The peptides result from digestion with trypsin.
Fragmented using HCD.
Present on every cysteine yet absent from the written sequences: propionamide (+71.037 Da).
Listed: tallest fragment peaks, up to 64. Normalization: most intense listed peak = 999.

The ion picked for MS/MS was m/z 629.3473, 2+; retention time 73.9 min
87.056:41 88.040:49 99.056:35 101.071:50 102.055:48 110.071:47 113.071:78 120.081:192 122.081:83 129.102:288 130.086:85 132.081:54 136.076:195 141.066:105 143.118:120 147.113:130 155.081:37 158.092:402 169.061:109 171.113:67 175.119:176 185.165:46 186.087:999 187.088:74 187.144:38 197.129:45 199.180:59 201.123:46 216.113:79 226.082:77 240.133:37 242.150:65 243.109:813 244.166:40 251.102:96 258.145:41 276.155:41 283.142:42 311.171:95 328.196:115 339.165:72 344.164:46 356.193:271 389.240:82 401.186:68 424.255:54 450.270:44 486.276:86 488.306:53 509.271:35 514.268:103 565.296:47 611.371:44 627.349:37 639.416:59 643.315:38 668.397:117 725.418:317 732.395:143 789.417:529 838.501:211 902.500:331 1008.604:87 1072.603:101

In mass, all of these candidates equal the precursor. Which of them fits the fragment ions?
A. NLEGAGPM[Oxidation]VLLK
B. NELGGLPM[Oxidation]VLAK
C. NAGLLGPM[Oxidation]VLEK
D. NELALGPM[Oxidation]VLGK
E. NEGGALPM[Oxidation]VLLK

C fits best. Compare the matched b and y ions: 1 for A, 1 for B, 11 for C, 1 for D and 1 for E.

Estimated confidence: good
Also possible: NAGLLGP[Oxidation]MVLEK [speculative]
Fragment matches (best match):
147.113	y1
276.155	y2
389.240	y3
488.306	y4
732.395	y6
789.417	y7
902.500	y8
1072.603	y10
186.087	b2
243.109	b3
356.193	b4
129.102	y1-18
130.086	y1-17
258.145	y2-18
668.397	y6-64
725.418	y7-64
838.501	y8-64
1008.604	y10-64
169.061	b2-17
226.082	b3-17
339.165	b4-17
509.271	b6-17
87.056	a1
158.092	a2
328.196	a4
143.118	internal GL-28
155.081	internal GP
171.113	internal GL
242.150	internal AGL
344.164	internal PM[Oxidation]V
401.186	internal GPM[Oxidation]V
102.055	immonium E